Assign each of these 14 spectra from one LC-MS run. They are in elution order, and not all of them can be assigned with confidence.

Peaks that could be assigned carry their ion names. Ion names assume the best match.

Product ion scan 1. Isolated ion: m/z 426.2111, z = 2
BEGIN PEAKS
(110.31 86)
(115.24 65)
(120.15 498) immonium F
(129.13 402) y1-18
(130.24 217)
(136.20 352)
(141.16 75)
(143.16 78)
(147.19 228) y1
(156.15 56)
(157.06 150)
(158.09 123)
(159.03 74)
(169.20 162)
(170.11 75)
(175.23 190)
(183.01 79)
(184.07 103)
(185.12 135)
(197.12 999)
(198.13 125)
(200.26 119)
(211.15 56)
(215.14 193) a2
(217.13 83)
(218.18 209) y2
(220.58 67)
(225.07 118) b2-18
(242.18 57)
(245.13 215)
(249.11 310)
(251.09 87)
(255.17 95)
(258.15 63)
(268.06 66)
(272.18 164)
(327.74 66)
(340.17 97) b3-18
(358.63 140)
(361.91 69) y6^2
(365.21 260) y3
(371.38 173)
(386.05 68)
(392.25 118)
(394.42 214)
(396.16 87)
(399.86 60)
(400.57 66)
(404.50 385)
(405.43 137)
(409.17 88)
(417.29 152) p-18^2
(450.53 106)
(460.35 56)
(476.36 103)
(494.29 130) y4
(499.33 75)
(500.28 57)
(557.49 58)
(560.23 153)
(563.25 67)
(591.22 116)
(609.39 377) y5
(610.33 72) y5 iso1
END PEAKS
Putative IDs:
  EIDEFAK | 95%
Formula: C38H58N8O14 | Monoisotopic mass: 850.4072 Da | Mass error: +0.5 ppm | Matched intensity: 29%

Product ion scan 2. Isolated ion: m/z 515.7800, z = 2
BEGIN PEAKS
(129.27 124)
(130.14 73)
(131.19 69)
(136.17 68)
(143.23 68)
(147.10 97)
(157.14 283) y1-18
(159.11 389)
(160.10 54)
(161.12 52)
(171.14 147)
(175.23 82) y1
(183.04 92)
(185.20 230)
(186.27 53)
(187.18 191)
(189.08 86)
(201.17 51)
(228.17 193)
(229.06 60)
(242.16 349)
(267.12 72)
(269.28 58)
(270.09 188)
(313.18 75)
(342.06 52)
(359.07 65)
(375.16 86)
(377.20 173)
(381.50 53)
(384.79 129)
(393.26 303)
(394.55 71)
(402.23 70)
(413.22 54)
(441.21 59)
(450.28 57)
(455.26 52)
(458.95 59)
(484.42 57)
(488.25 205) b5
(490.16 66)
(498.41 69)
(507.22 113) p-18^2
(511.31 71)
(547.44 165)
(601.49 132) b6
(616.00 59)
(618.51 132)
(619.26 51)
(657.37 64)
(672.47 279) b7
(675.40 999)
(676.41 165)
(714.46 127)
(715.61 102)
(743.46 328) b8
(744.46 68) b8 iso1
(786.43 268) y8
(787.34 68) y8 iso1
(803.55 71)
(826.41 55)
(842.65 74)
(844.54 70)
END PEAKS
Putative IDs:
  DEAATLAAIR | 55%

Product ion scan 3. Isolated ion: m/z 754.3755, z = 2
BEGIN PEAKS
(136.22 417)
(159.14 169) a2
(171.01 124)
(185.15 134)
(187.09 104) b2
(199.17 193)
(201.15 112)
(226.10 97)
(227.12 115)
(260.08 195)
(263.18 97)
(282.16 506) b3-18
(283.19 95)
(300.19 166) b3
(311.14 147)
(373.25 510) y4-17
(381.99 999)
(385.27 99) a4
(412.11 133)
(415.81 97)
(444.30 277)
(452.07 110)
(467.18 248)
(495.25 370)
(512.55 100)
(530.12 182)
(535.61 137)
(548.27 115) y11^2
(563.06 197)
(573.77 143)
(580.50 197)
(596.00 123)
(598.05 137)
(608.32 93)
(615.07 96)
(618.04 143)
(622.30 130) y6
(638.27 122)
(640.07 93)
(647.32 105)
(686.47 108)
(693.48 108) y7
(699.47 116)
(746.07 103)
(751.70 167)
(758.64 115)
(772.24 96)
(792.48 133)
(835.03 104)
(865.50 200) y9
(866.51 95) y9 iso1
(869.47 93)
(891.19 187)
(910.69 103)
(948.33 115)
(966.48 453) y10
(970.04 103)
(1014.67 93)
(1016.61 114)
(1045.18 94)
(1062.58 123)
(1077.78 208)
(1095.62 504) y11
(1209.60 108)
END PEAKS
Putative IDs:
  VSLIETGDATMTGGR | 95%
Formula: C61H106N18O24S | Monoisotopic mass: 1506.7348 Da | Mass error: +1.1 ppm | Matched intensity: 28%

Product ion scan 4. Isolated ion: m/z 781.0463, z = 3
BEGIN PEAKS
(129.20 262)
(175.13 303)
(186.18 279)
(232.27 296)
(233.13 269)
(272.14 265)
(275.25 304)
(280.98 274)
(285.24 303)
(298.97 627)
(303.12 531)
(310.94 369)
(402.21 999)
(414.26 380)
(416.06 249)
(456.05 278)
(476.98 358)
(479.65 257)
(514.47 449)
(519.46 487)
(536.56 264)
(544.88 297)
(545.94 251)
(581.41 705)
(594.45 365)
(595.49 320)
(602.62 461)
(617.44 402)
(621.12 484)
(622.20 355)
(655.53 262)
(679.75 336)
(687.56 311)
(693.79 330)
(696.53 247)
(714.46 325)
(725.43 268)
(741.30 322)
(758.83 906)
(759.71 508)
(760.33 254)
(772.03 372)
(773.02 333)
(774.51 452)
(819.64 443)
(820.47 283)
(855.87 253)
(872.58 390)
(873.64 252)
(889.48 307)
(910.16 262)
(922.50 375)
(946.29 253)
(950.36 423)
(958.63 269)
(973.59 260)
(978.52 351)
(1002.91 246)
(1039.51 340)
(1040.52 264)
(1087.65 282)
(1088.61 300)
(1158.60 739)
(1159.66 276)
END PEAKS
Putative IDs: unidentified

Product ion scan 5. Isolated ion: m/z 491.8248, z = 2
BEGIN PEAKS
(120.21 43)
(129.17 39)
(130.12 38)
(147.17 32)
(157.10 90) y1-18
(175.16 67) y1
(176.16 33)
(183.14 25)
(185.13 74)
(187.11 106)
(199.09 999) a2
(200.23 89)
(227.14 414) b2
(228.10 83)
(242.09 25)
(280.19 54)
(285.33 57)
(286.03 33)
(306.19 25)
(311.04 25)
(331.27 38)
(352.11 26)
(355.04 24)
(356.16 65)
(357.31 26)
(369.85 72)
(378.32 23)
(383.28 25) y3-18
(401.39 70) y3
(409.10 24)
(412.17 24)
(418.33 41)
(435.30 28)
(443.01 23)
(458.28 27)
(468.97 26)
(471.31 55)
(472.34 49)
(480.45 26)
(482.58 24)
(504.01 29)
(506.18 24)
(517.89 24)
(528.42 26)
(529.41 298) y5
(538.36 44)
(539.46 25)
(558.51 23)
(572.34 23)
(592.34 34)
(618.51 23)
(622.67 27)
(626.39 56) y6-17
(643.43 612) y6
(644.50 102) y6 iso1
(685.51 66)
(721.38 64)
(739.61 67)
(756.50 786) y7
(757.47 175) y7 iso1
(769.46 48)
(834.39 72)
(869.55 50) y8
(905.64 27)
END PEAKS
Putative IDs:
  LIINGALIR | 98%
Formula: C45H83N13O11 | Monoisotopic mass: 981.6335 Da | Mass error: +1.6 ppm | Matched intensity: 65%

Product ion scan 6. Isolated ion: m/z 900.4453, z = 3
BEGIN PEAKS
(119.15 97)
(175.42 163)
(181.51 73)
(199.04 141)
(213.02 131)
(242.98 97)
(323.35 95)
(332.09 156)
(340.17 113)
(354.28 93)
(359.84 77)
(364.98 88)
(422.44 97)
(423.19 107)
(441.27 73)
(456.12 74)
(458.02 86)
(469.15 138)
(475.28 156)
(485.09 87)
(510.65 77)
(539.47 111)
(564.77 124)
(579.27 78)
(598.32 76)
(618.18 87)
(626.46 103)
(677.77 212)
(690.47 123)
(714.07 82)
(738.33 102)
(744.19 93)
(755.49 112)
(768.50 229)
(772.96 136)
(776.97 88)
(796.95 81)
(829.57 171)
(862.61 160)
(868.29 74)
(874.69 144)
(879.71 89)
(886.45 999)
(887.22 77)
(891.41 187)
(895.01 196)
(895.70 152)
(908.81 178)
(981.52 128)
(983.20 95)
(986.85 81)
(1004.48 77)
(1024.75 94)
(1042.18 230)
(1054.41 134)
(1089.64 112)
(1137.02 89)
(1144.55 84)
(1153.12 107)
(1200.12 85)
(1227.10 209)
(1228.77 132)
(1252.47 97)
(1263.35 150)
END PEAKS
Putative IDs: none found

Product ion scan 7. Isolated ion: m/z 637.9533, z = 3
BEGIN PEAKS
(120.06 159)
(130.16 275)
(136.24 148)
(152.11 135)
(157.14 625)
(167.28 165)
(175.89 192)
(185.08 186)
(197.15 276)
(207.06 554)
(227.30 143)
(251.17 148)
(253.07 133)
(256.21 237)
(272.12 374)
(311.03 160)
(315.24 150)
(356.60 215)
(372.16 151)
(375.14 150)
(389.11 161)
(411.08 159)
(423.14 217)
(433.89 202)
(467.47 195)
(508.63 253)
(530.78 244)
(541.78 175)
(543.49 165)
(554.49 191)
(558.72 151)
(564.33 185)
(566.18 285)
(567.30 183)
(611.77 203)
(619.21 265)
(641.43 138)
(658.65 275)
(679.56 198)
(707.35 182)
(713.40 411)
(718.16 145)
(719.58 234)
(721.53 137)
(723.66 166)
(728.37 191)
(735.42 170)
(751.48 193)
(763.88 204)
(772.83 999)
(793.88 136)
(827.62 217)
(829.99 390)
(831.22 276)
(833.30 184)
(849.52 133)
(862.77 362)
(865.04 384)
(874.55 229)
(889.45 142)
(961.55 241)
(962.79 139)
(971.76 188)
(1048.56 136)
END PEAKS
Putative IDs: unknown

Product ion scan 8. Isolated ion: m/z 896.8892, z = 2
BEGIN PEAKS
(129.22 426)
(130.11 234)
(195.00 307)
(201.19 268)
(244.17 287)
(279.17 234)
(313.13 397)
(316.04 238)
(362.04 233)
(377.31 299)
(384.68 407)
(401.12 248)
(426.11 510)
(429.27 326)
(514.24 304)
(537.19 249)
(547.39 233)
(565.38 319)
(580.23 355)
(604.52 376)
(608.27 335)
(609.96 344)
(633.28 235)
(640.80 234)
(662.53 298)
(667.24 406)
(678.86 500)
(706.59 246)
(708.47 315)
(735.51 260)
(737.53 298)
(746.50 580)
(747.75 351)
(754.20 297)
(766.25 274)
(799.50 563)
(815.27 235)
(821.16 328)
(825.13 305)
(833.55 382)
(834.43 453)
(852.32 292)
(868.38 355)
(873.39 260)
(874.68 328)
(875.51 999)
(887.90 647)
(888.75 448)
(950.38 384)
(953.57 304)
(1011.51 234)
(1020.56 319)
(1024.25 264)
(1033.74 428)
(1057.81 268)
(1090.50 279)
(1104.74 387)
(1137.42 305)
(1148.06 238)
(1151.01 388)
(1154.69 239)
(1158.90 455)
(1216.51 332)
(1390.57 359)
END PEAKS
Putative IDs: not identified

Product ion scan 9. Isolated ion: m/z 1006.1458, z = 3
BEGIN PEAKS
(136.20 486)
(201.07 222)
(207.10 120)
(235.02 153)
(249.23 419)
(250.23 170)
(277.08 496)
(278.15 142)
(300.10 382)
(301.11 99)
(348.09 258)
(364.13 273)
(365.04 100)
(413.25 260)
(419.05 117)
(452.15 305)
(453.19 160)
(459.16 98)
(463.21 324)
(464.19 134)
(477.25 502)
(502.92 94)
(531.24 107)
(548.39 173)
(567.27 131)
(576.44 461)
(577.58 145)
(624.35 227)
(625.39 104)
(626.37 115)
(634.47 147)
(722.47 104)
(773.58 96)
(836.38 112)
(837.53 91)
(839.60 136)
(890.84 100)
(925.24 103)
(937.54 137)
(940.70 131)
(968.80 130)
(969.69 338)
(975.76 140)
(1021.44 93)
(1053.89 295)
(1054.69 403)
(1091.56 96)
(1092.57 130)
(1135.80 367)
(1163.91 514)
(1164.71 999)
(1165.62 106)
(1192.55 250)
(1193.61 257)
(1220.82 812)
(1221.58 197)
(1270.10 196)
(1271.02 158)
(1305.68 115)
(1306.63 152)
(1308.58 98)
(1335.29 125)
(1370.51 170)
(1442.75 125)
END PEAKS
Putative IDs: no reliable match

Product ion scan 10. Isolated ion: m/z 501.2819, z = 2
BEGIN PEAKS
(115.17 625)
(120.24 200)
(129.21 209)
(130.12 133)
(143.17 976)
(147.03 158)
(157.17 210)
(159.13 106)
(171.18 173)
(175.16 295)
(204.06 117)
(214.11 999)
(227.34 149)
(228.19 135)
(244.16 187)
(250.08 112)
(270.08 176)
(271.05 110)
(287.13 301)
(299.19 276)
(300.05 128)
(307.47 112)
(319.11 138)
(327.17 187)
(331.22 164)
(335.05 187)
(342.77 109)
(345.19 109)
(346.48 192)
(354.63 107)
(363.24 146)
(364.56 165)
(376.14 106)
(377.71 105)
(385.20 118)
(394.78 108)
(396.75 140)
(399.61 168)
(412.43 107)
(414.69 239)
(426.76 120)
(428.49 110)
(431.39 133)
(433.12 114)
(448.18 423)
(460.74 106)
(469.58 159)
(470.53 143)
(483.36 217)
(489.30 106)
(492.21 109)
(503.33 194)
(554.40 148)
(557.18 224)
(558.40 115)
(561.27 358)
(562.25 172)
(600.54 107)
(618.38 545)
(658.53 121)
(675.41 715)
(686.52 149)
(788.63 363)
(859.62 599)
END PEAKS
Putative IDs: not identified

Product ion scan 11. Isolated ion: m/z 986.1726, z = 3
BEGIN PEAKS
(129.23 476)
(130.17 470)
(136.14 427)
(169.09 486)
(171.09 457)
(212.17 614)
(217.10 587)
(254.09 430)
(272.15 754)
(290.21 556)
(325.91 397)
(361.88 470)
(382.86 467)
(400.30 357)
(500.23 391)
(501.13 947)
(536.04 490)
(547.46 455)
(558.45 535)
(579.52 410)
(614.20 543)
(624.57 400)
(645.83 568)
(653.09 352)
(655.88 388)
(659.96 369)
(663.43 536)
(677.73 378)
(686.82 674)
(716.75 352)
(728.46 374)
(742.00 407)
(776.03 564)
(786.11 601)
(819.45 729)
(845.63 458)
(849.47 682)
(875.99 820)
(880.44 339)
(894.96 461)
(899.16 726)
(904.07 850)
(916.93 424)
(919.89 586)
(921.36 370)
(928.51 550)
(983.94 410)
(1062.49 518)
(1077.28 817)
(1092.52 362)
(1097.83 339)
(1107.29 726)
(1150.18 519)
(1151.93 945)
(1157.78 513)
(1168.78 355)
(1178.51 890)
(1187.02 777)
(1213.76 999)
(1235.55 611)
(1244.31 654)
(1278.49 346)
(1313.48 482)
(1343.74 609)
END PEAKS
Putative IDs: unassigned

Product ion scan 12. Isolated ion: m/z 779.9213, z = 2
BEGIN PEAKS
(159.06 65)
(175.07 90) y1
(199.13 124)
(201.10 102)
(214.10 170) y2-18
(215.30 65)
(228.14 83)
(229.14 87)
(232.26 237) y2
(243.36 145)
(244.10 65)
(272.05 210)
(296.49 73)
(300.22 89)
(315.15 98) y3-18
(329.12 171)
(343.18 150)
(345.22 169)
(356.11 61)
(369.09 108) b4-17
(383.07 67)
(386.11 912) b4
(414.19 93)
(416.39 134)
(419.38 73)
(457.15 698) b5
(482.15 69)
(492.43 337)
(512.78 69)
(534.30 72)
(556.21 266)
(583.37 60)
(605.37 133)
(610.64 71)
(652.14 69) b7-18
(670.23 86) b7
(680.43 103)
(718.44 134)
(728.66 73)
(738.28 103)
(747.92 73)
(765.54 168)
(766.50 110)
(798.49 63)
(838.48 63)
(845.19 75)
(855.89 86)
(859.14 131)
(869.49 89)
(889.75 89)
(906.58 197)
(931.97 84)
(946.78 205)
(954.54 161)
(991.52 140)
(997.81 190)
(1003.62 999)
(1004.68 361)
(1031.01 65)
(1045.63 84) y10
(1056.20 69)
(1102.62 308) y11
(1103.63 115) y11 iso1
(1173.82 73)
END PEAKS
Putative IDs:
  AAKDAGRGLDTGLTGR | 40%

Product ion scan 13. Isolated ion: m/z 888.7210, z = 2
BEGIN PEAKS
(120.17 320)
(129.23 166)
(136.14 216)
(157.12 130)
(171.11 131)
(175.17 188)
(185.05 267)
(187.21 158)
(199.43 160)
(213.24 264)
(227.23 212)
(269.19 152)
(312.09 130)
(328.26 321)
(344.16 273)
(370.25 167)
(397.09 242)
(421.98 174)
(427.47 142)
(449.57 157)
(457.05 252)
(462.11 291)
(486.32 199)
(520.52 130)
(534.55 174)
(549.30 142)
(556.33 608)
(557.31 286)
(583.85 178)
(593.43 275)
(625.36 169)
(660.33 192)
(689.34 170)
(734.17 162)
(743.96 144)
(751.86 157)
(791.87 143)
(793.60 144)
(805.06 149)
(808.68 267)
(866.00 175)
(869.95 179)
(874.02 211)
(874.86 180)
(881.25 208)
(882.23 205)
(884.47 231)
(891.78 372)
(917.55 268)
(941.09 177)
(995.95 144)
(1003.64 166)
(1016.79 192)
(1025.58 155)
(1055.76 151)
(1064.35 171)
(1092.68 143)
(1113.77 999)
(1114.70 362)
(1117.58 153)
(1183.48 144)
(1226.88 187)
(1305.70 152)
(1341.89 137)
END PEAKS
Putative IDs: none found

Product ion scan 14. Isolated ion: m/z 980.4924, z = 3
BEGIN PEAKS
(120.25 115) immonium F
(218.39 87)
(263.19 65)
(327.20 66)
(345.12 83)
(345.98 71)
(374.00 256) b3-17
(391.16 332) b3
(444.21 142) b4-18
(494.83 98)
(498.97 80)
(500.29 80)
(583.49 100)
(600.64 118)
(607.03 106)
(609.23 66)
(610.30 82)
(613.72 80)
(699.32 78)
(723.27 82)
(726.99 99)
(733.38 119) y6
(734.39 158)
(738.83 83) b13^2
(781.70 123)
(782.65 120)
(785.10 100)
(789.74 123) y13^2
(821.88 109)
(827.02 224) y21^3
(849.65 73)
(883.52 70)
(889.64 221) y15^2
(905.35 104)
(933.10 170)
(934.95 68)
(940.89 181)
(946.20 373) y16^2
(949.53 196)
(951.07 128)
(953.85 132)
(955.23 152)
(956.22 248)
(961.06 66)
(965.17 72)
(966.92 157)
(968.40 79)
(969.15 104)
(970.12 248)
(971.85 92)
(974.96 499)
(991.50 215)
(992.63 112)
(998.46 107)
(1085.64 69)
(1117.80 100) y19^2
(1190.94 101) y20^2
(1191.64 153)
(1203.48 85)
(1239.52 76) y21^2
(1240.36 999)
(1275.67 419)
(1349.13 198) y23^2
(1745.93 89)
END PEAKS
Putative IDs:
  QDFAPFETLLTVLARPYEDQPDFAR | 70%

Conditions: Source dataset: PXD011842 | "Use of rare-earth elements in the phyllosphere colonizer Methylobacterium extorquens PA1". The specimen is from Methylorubrum extorquens PA1. Recorded for this sample: strain: PA1; material: bacterial cells. Digestion was done with trypsin. Tandem mass spectra were obtained on Orbitrap Fusion by means of HCD fragmentation. Expect fragment mass errors of up to 0.5 m/z.